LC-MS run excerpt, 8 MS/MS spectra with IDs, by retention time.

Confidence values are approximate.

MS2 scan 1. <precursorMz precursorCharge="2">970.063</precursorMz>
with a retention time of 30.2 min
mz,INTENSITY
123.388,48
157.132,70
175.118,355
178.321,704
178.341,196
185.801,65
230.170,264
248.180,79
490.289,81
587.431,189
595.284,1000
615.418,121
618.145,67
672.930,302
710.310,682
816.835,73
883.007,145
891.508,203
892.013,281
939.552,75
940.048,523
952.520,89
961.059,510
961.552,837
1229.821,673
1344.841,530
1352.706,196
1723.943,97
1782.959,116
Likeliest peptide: [TMT6plex]-K[TMT6plex]GK[TMT6plex]LDDYQER
P(correct): 0.90
Other candidates: nothing close
Explained intensity: 68%
Observed mass: 1938.111 Da
Peak assignments:
175.118 y1
595.284 y4
710.310 y5
1352.706 y9
587.431 b1
1229.821 b5
615.418 b5^2+
1344.841 b6
672.930 b6^2+
883.007 b9^2+
961.059 precursor-H2O^2+
961.552 precursor-NH3^2+
230.170 whole tag

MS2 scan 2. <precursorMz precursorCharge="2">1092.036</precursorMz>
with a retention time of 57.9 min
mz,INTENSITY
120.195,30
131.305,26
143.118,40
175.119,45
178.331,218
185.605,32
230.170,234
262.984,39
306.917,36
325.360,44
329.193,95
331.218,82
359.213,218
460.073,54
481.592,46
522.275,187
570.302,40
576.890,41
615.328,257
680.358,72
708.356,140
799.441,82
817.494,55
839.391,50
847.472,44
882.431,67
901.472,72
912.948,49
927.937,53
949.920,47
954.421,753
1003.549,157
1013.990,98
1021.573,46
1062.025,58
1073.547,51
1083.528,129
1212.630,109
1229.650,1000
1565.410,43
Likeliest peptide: [TMT6plex]-EYWMDPEGEMK[TMT6plex]PGR
P(correct): 0.99
Other candidates: nothing close
Explained intensity: 74%
Observed mass: 2182.057 Da
Peak assignments:
175.119 y1
329.193 y3
817.494 y5
1003.549 y7
1229.650 y9
615.328 y9^2+
359.213 b1
522.275 b2
708.356 b3
839.391 b4
954.421 b5
927.937 b11^2+
1212.630 y9-NH3
331.218 a1
680.358 a3
1083.528 precursor-NH3^2+
230.170 whole tag

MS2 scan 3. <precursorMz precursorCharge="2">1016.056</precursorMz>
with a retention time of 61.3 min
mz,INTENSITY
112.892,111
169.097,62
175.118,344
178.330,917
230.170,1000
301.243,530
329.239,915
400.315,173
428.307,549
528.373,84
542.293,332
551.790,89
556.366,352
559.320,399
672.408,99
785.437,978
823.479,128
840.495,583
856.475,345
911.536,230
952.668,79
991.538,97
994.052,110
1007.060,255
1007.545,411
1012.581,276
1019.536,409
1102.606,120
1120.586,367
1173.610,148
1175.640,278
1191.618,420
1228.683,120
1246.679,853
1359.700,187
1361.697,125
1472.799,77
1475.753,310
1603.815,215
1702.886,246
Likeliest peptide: [TMT6plex]-VVQNDAYTAPALPSSIR
P(correct): 0.99
Other candidates: nothing close
Explained intensity: 88%
Observed mass: 2030.097 Da
Peak assignments:
175.118 y1
559.320 y5
672.408 y6
840.495 y8
911.536 y9
1012.581 y10
1175.640 y11
1246.679 y12
1361.697 y13
1475.753 y14
1603.815 y15
1702.886 y16
329.239 b1
428.307 b2
556.366 b3
785.437 b5
856.475 b6
1019.536 b7
1120.586 b8
1191.618 b9
1359.700 b11
1472.799 b12
542.293 y5-NH3
1228.683 y12-H2O
1173.610 b9-H2O
301.243 a1
400.315 a2
528.373 a3
991.538 a7
1007.060 precursor-H2O^2+
1007.545 precursor-NH3^2+
169.097 int. AP
230.170 whole tag

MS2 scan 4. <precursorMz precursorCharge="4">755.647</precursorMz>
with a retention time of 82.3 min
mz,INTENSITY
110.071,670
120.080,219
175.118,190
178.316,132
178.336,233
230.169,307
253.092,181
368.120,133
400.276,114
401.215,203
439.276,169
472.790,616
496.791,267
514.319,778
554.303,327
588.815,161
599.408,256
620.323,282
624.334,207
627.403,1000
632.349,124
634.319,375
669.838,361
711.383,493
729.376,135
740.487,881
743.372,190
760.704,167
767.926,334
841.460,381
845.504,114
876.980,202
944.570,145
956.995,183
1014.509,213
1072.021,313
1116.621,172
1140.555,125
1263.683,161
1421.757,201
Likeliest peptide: [TMT6plex]-VANILHDDC[Carbamidomethyl]AFLSAFGDVSK[TMT6plex]PER
P(correct): 0.99
Other candidates: nothing close
Explained intensity: 90%
Observed mass: 3018.559 Da
Peak assignments:
175.118 y1
401.215 y3
845.504 y5
944.570 y6
472.790 y6^2+
1116.621 y8
1263.683 y9
632.349 y9^2+
1421.757 y11
711.383 y11^2+
767.926 y12^2+
841.460 y13^2+
876.980 y14^2+
956.995 y15^2+
1014.509 y16^2+
1072.021 y17^2+
1140.555 y18^2+
760.704 y18^3+
400.276 b2
514.319 b3
627.403 b4
740.487 b5
439.276 b6^2+
496.791 b7^2+
554.303 b8^2+
634.319 b9^2+
669.838 b10^2+
743.372 b11^2+
599.408 a4
253.092 int. HD
368.120 int. HDD
110.071 imm(H)
120.080 imm(F)
230.169 whole tag

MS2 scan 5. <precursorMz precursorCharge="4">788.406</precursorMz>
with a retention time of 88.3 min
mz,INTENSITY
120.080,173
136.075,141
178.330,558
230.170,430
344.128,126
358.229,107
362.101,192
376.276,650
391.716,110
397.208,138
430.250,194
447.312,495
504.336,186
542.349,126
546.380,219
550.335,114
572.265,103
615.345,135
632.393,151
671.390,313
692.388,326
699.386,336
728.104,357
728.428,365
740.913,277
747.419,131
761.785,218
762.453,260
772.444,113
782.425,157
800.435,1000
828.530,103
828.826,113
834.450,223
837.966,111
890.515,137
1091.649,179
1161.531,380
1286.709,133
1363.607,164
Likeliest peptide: [TMT6plex]-AEPTATMDDMALPPPPPELLSDQQK[TMT6plex]
P(correct): 0.99
Other candidates: nothing close
Explained intensity: 56%
Observed mass: 3149.595 Da
Peak assignments:
376.276 y1
504.336 y2
632.393 y3
747.419 y4
834.450 y5
1286.709 y9
692.388 y10^2+
740.913 y11^2+
837.966 y13^2+
430.250 b2
699.386 b5
800.435 b6
1161.531 b9
1363.607 b11
782.425 b6-H2O
671.390 a5
772.444 a6
362.101 int. MDD
230.170 whole tag

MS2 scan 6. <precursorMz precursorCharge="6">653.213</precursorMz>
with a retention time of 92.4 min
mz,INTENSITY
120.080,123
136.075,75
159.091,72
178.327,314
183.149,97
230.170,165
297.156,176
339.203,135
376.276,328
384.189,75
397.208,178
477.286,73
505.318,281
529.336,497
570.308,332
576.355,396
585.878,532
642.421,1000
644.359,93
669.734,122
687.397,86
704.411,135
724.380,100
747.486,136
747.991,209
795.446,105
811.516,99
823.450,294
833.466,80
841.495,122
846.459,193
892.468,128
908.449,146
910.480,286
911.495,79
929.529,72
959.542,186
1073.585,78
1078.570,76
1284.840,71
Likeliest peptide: [TMT6plex]-K[TMT6plex]LELDILPLQEANAELSEK[TMT6plex]SGMLQAEK[TMT6plex]
P(correct): 0.90
Other candidates: nothing close
Explained intensity: 53%
Observed mass: 3913.234 Da
Peak assignments:
376.276 y1
505.318 y2
576.355 y3
704.411 y4
833.466 y11^2+
529.336 b5^2+
585.878 b6^2+
642.421 b7^2+
747.486 b9^2+
811.516 b10^2+
1073.585 y16-H2O^2+
339.203 int. PLQ
230.170 whole tag
747.991 b9^2+ M+1

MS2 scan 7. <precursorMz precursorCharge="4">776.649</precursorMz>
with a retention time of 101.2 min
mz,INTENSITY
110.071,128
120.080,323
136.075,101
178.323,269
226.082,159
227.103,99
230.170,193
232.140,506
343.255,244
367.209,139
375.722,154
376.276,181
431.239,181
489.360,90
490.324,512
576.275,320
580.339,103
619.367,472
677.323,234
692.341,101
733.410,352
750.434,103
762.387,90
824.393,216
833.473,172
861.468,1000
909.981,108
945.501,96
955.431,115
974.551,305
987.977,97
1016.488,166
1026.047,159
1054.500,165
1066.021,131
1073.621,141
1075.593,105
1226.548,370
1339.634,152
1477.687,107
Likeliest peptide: [TMT6plex]-LFENQLVGPESIAHIGDVMFTGTADGR
P(correct): 0.99
Other candidates: nothing close
Explained intensity: 70%
Observed mass: 3102.567 Da
Peak assignments:
232.140 y2
576.275 y6
677.323 y7
824.393 y8
955.431 y9
1054.500 y10
1226.548 y12
1339.634 y13
343.255 b1
490.324 b2
619.367 b3
733.410 b4
861.468 b5
974.551 b6
1073.621 b7
833.473 a5
227.103 int. PE
110.071 imm(H)
120.080 imm(F)
230.170 whole tag

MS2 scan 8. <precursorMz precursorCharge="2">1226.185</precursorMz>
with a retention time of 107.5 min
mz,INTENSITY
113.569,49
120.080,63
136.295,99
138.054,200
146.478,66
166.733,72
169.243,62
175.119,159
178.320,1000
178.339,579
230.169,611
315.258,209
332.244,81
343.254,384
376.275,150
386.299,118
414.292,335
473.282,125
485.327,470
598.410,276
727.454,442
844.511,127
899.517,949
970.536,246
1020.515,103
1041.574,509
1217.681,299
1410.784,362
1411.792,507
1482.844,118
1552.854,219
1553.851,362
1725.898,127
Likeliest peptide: [TMT6plex]-LAALEGDAAPSLVDALLEQVAR
P(correct): 0.99
Other candidates: nothing close
Explained intensity: 69%
Observed mass: 2450.355 Da
Peak assignments:
175.119 y1
473.282 y4
1410.784 y13
343.254 b1
414.292 b2
485.327 b3
598.410 b4
727.454 b5
899.517 b7
970.536 b8
1041.574 b9
1552.854 b14
315.258 a1
386.299 a2
1217.681 precursor-NH3^2+
230.169 whole tag
1411.792 y13 M+1
1553.851 b14 M+1

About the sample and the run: Biological source: Homo sapiens. Recorded for this sample: material: cultured cells. Protease for the digest: trypsin. The spectra come from Orbitrap Fusion Lumos, and fragmentation was by HCD.